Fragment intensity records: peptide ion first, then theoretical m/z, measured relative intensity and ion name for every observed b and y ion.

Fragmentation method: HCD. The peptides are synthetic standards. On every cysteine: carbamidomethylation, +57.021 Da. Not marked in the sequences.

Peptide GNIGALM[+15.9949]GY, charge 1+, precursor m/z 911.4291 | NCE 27
172.072	6 "b2"
182.081	1 "y1"
239.103	3 "y2"
285.156	9 "b3"
342.177	8 "b4"
386.138	100 "y3"
413.214	40 "b5"
499.222	67 "y4"
526.298	37 "b6"
570.259	12 "y5"
627.281	24 "y6"
673.334	29 "b7"
730.355	10 "b8"
740.365	30 "y7"
854.408	1 "y8"

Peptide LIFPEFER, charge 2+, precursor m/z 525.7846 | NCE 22
227.175	69 "b2"
339.166	13 "y5²⁺"
374.244	17 "b3"
412.701	100 "y6²⁺"
451.230	1 "y3"
469.243	1 "y7²⁺"
580.273	2 "y4"
677.325	54 "y5"
824.394	56 "y6"
937.478	2 "y7"

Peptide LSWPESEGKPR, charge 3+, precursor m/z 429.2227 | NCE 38
175.119	14 "y1"
201.123	9 "b2"
272.172	30 "y2"
337.185	6 "y6²⁺"
400.267	4 "y3"
401.706	3 "y7²⁺"
450.233	43 "y8²⁺"
457.288	43 "y4"
586.331	15 "y5"
673.363	100 "y6"
802.405	58 "y7"
899.458	66 "y8"

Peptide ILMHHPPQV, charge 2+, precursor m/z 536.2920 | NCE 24
118.086	1 "y1"
227.175	35 "b2"
246.145	3 "y2"
343.198	9 "y3"
357.688	3 "y6²⁺"
358.216	2 "b3"
423.208	44 "y7²⁺"
440.250	100 "y4"
477.753	68 "b8²⁺"
479.750	33 "y8²⁺"
495.275	8 "b4"
577.309	13 "y5"
632.334	64 "b5"
714.368	20 "y6"
729.386	6 "b6"
826.439	4 "b7"
845.409	58 "y7"
954.498	2 "b8"
958.493	6 "y8"

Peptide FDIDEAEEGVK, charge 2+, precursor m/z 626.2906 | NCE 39
147.113	100 "y1"
246.181	83 "y2"
263.103	63 "b2"
303.203	48 "y3"
432.245	34 "y4"
561.288	18 "y5"
632.325	23 "y6"
761.368	23 "y7"
876.395	41 "y8"
989.479	15 "y9"
1104.505	9 "y10"

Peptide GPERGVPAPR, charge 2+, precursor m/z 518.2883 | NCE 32
155.081	12 "b2"
175.119	41 "y1"
272.172	17 "y2"
284.124	7 "b3"
343.209	3 "y3"
347.188	6 "b7²⁺"
376.730	79 "y7²⁺"
382.706	7 "b8²⁺"
431.233	4 "b9²⁺"
440.262	67 "y4"
489.778	8 "y9²⁺"
539.330	10 "y5"
596.352	74 "y6"
693.368	6 "b7"
764.405	100 "b8"
861.458	23 "b9"

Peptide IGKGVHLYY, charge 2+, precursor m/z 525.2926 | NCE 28
171.113	8 "b2"
182.081	100 "y1"
296.682	18 "b6²⁺"
299.208	3 "b3"
345.145	68 "y2"
353.224	48 "b7²⁺"
434.756	80 "b8²⁺"
440.240	13 "y7²⁺"
455.298	11 "b5"
458.229	3 "y3"
468.751	25 "y8²⁺"
592.357	53 "b6"
595.287	13 "y4"
705.441	66 "b7"
751.377	15 "y6"
868.504	16 "b8"
879.472	10 "y7"
936.494	24 "y8"

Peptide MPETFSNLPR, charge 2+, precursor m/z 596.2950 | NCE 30
175.119	6 "y1"
229.101	10 "b2"
272.172	17 "y2"
358.143	19 "b3"
385.256	5 "y3"
459.191	6 "b4"
499.299	9 "y4"
530.775	100 "y9²⁺"
586.331	31 "y5"
733.399	35 "y6"
834.447	67 "y7"
963.489	52 "y8"
1060.542	39 "y9"

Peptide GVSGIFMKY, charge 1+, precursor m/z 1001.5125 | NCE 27
244.129	6 "b3"
301.151	23 "b4"
310.176	68 "y2"
414.235	51 "b5"
441.217	46 "y3"
561.303	79 "b6"
588.285	100 "y4"
692.344	76 "b7"
701.369	9 "y5"
758.391	14 "y6"
820.439	33 "b8"
845.423	44 "y7"

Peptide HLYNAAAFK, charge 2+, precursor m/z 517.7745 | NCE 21
147.113	16 "y1"
251.150	94 "b2"
294.181	14 "y2"
335.669	3 "b6²⁺"
365.218	6 "y3"
371.188	5 "b7²⁺"
414.214	6 "b3"
436.255	1 "y4"
449.245	2 "y8²⁺"
507.293	2 "y5"
528.257	2 "b4"
599.294	3 "b5"
621.336	9 "y6"
670.331	6 "b6"
741.368	21 "b7"
784.399	100 "y7"
888.436	16 "b8"
897.483	37 "y8"

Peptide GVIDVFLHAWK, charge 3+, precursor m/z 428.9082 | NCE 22
147.113	3 "y1"
157.097	18 "b2"
270.181	2 "b3"
333.192	3 "y2"
401.224	6 "y6²⁺"
404.229	3 "y3"
450.758	16 "y7²⁺"
508.272	42 "y8²⁺"
541.288	7 "y4"
564.814	100 "y9²⁺"
654.372	6 "y5"
801.441	13 "y6"
900.509	6 "y7"
1015.536	5 "y8"

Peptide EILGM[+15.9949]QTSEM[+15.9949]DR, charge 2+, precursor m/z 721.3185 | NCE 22
175.119	2 "y1"
243.134	20 "b2"
290.146	2 "y2"
356.218	7 "b3"
437.181	5 "y3"
515.202	9 "y8²⁺"
543.713	23 "y9²⁺"
560.275	5 "b5"
566.224	7 "y4"
600.255	100 "y10²⁺"
653.256	23 "y5"
754.304	20 "y6"
789.381	5 "b7"
882.362	23 "y7"
1029.398	7 "y8"
1086.419	41 "y9"
1199.503	11 "y10"

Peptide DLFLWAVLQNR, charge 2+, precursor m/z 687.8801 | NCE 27
175.119	4 "y1"
229.118	30 "b2"
289.162	8 "y2"
376.187	64 "b3"
417.220	17 "y3"
443.748	5 "y7²⁺"
489.271	18 "b4"
500.290	3 "y8²⁺"
530.305	30 "y4"
629.373	33 "y5"
630.367	2 "y10²⁺"
675.350	8 "b5"
700.410	76 "y6"
746.387	9 "b6"
845.456	4 "b7"
886.489	100 "y7"
999.573	29 "y8"
1146.642	8 "y9"

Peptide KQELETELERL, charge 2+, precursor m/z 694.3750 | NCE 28
132.102	1 "y1"
257.161	18 "b2"
288.203	14 "y2"
386.203	17 "b3"
417.246	9 "y3"
499.287	12 "b4"
530.330	21 "y4"
628.330	12 "b5"
628.828	17 "b10²⁺"
630.328	13 "y10²⁺"
659.372	14 "y5"
729.378	3 "b6"
760.420	51 "y6"
858.420	5 "b7"
889.463	52 "y7"
971.504	3 "b8"
1002.547	49 "y8"
1100.547	4 "b9"
1131.589	100 "y9"
1259.648	53 "y10"